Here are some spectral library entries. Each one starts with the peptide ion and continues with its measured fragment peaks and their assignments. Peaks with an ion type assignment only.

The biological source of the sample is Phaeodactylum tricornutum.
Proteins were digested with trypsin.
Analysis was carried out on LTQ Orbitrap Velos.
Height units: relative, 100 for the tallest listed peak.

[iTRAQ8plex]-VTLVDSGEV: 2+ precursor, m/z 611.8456
102.0550 41 imm(E)
229.1180 44 y2-H2O+
274.1030 13 int(SGE)
305.2100 25 whole tag
376.2830 14 a1+
404.2780 100 b1+
487.3150 51 b2-H2O+
505.3260 75 b2+
590.4140 18 a3+
600.4000 27 b3-H2O+
618.4100 93 b3+
717.4780 21 b4+
832.5050 21 b5+
Match probability: 0.98

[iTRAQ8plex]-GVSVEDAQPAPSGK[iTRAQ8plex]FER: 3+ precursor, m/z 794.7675
101.0710 21 imm(Q)
175.1190 18 y1+
245.0750 10 int(ED)
305.2090 28 whole tag
362.2300 20 b1+
433.2990 7 a2+
461.2980 30 b2+
530.3180 7 b3-H2O+
548.3300 25 b3+
562.8190 48 y7++
646.8650 77 y9++
702.3850 9 y10-NH3++
746.4140 17 y11++
776.4420 21 b5+
789.0910 23 p-NH3+++
891.4680 67 b6+
961.5000 9 y15++
962.5030 47 b7+
1062.5680 8 a8+
1090.5640 58 b8+
1124.6331 81 y7+
1195.6700 15 y8+
1292.7209 100 y9+
Match probability: 0.99

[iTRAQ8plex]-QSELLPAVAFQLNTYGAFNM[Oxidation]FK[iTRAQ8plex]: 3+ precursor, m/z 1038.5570
101.0710 4 imm(Q)
136.0760 3 imm(Y)
141.1020 3 int(PA-CO)
169.0970 10 int(PA)
216.0970 5 int(NT)
268.1650 13 int(PAV)
276.1330 9 int(FQ)
305.2100 4 whole tag
339.2020 9 int(PAVA)
347.1690 7 int(AFQ)
433.2690 8 b1+
451.3150 16 y1+
598.3840 10 y2+
614.3290 5 int(PAVAFQ)
649.3430 11 b3+
681.4200 3 y3-CH4SO+
745.4170 6 y3+
762.4260 29 b4+
795.4670 5 y4-CH4SO+
859.4620 9 y4+
875.5100 100 b5+
942.5270 6 y5-CH4SO+
1006.5330 8 y5+
1043.6021 31 b7+
1070.5909 13 y7-CH4SO+
1077.5720 5 y6+
1134.5861 23 y7+
1142.6670 20 b8+
1213.7090 25 b9+
1297.6450 8 y8+
1334.6920 3 y9-CH4SO+
1360.7750 12 b10+
1398.7150 6 y9+
1448.7371 6 y10-CH4SO+
1488.8260 5 b11+
1512.7380 6 y10+
Match probability: 0.99

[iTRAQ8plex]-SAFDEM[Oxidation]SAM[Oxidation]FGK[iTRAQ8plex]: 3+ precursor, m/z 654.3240
102.0550 9 imm(E)
219.0800 6 int(AM[Oxidation])
245.0770 8 int(DE)
277.0850 8 int(EM[Oxidation])
306.1120 6 int(M[Oxidation]SA)
369.7240 12 y4-CH4SO++
392.1110 8 int(DEM[Oxidation])
392.2410 19 b1+
401.7240 9 y4++
451.3140 26 y1+
463.2790 32 b2+
508.3360 100 y2+
582.3520 7 a3+
610.3460 36 b3+
632.9920 15 p-CH4SO+++
725.3740 64 b4+
738.4420 30 y4-CH4SO+
802.4400 31 y4+
809.4790 7 y5-CH4SO+
826.4160 7 a5+
854.4150 73 b5+
873.4770 9 y5+
896.5150 8 y6-CH4SO+
960.5150 7 y6+
1001.4530 17 b6+
1070.4720 13 b7-H2O+
1088.4840 11 b7+
1159.5229 11 b8+
Match probability: 0.99

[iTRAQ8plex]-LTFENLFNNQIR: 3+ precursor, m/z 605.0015
102.0550 17 imm(E)
175.1190 24 y1+
200.1390 7 int(NL-CO)
221.1280 8 int(TF-CO)
226.0820 7 int(EN-H2O)
228.1340 3 int(NL)
243.1080 3 int(NQ)
244.0920 6 int(EN)
249.1230 7 int(TF)
262.1190 3 int(FN)
277.1180 9 int(FE)
288.2030 9 y2+
305.2090 10 whole tag
357.1510 4 int(NNQ)
378.1670 3 int(TFE)
390.2980 5 a1+
391.1610 5 int(FEN)
416.2610 7 y3+
418.2930 55 b1+
491.3490 3 a2+
501.2540 3 y8-NH3++
501.3310 33 b2-H2O+
513.2760 4 y4-NH3+
519.3420 44 b2+
530.3040 23 y4+
627.3210 12 y5-NH3+
638.4140 8 a3+
644.3470 79 y5+
648.4020 9 b3-H2O+
666.4090 29 b3+
767.4570 4 a4+
774.3880 10 y6-NH3+
791.4160 100 y6+
795.4520 44 b4+
881.4950 6 a5+
891.4840 3 b5-H2O+
904.4970 19 y7+
909.4940 65 b5+
1001.5140 4 y8-NH3+
1018.5430 20 y8+
1022.5770 12 b6+
1130.5620 6 y9-NH3+
1147.5770 6 y9+
Match probability: 0.99